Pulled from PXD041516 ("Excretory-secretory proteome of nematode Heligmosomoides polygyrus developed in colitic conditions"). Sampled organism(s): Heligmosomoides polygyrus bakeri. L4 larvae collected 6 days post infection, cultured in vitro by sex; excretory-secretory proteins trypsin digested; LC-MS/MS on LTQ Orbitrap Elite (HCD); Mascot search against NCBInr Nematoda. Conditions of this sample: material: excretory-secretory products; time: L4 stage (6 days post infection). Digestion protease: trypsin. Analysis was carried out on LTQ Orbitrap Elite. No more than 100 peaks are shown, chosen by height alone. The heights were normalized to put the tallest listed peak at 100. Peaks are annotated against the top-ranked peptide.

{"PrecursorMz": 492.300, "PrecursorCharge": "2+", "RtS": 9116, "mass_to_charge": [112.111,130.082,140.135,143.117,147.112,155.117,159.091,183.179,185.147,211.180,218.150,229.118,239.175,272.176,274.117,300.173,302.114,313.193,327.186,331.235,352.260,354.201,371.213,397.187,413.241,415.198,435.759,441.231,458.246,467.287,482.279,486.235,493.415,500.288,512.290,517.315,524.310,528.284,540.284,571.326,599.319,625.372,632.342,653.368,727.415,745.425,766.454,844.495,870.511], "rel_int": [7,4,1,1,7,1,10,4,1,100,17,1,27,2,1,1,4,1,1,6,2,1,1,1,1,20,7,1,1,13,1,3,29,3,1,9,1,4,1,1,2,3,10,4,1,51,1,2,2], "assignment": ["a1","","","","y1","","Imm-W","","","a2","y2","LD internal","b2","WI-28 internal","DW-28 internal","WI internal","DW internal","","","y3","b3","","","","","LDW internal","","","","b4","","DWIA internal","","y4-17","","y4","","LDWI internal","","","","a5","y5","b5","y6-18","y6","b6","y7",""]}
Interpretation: [Delta:H(2)C(2)]-LVLDWIAK, good
Bond coverage: 7 of 7; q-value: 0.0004; Residues the ladder does not order: none